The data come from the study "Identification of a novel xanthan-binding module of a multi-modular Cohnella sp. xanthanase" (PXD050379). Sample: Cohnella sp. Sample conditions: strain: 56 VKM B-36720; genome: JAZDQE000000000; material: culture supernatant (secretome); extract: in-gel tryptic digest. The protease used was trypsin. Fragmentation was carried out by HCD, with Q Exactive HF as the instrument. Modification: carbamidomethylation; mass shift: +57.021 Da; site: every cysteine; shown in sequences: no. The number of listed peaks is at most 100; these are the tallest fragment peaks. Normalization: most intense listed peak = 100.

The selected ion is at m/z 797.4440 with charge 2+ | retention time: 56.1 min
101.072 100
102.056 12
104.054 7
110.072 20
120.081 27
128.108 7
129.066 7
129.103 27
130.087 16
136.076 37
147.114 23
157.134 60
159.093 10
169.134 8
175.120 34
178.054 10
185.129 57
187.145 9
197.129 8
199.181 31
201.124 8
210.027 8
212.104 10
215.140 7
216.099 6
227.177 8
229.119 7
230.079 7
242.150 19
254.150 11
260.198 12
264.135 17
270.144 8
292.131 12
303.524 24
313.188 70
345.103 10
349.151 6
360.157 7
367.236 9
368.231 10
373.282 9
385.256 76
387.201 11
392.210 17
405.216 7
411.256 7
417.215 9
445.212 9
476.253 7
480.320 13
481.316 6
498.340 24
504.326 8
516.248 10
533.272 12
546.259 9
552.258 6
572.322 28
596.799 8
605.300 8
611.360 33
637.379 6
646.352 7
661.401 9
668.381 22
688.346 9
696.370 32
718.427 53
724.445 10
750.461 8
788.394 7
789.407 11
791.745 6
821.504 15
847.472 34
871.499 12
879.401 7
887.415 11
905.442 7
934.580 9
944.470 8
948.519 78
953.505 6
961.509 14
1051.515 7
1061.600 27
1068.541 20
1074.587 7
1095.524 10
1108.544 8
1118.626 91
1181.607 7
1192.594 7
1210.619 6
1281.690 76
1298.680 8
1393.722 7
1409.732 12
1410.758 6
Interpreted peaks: 175.120 y1 | 385.256 y3 | 498.340 y4 | 661.401 y5 | 718.427 y6 | 847.472 y7 | 948.519 y8 | 1061.600 y9 | 1118.626 y10 | 1281.690 y11 | 1409.732 y12 | 185.129 b2 | 313.188 b3 | 476.253 b4 | 533.272 b5 | 646.352 b6 | 368.231 y3-NH3 | 481.316 y4-NH3 | 696.370 y12-H2O++ | 516.248 b5-NH3 | 1192.594 b11-NH3 | 157.134 a2 | 187.145 internal LT-CO | 197.129 internal LT-H2O | 215.140 internal LT | 242.150 internal LQ | 264.135 internal QY-CO | 292.131 internal QY | 349.151 internal QYG | 405.216 internal LQY | 101.072 imm Q | 102.056 imm E | 136.076 imm Y
Proposed peptides: {"ALQYGLTEGYLPLR": "confident"}
Monoisotopic mass: 1592.8562 Da | Matched intensity: 58% | Protein match: PLP-dependent aminotransferase family protein (KB449_19495, A0ABT6TML6) | Location: 61-74